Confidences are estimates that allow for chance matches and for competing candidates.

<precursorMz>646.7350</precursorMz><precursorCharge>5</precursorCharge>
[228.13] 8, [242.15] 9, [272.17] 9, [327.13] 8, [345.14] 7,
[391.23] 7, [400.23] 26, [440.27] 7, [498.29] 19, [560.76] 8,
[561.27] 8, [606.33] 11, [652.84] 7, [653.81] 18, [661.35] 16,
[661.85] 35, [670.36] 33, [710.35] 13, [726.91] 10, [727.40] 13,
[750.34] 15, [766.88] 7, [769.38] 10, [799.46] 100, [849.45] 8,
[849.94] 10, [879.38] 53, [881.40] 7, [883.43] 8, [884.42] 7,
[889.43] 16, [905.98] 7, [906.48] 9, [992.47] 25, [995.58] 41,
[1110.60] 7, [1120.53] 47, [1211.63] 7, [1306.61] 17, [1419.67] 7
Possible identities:
1) VDRSYEELQWLLNMIQTDPVPYVRHK	0.99
Modified residues: none | Formula: C146H225N39O42S | Theoretical neutral mass: 3228.6390 Da | Error: -0.1 ppm | Intensity explained: 89% | Bond coverage: 14 of 25 | Species: Mus musculus | Observed mass: 3228.639 Da | Order not shown by the fragments: V1-E6, N13-M14, P19-V20, P21-V23, R24-K26
Marked peaks: 440.27 = y3, 799.46 = y6, 400.23 = y6++, 995.58 = y8, 498.29 = y8++, 1110.60 = y9, 606.33 = y10++, 670.36 = y11++, 726.91 = y12++, 849.45 = y14++, 905.98 = y15++, 750.34 = b6, 879.38 = b7, 992.47 = b8, 1120.53 = b9, 560.76 = b9++, 1306.61 = b10, 653.81 = b10++, 1419.67 = b11, 710.35 = b11++, 766.88 = b12++, 889.43 = b14++, 661.35 = y11-H2O++, 661.85 = y11-NH3++, 228.13 = internal LN, 242.15 = internal LQ, 327.13 = internal QTD-H2O, 345.14 = internal QTD, 561.27 = b9++ isotope, 849.94 = y14++ isotope, 906.48 = y15++ isotope

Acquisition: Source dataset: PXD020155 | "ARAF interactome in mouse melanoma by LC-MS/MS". The sample was prepared from Mus musculus. Sample details: strain: NRAS-mutated mouse melanoma cells; material: cultured melanoma cells; medium: HAM F-12 with 10% fetal bovine serum; extract: anti-ARAF immunoprecipitation, on-bead tryptic digest. The peptides come from proteins digested with trypsin. Spectra were recorded on Q Exactive HF-X using HCD fragmentation.